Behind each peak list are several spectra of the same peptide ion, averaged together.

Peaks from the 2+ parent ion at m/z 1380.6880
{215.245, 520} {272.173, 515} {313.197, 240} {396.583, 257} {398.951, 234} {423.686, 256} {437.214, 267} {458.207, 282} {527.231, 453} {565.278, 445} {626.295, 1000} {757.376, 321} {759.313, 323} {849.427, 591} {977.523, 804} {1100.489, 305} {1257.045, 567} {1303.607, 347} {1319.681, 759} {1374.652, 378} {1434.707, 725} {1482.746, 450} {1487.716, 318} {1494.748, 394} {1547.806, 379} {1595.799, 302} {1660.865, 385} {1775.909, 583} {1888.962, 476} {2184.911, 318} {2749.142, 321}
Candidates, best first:
1. SNELEDALLDLLDNLDKGNIQFDR (prob. 90%)
Calculated monoisotopic mass: 2759.3614 Da | Explained intensity: 45% | From protein: Zinc chaperone YjiA (yjiA, P24203) | Protein's organism: Escherichia coli | Stretches of unproven order: S1-A7, N14-D16, G18-I20, F22-R24
Marked peaks:
{215.245, 520} [?] {272.173, 515} [?] {313.197, 240} [?] {396.583, 257} [?] {398.951, 234} [?] {423.686, 256} [?] {437.214, 267} [y3] {458.207, 282} [?] {527.231, 453} [?] {565.278, 445} [y4] {626.295, 1000} [?] {757.376, 321} [?] {759.313, 323} [b7] {849.427, 591} [y7] {977.523, 804} [y8] {1100.489, 305} [b10] {1257.045, 567} [?] {1303.607, 347} [?] {1319.681, 759} [y11] {1374.652, 378} [?] {1434.707, 725} [y12] {1482.746, 450} [?] {1487.716, 318} [?] {1494.748, 394} [?] {1547.806, 379} [y13] {1595.799, 302} [?] {1660.865, 385} [y14] {1775.909, 583} [y15] {1888.962, 476} [y16] {2184.911, 318} [?] {2749.142, 321} [?]

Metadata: Sample from Escherichia coli. Spectra were acquired by HCD fragmentation.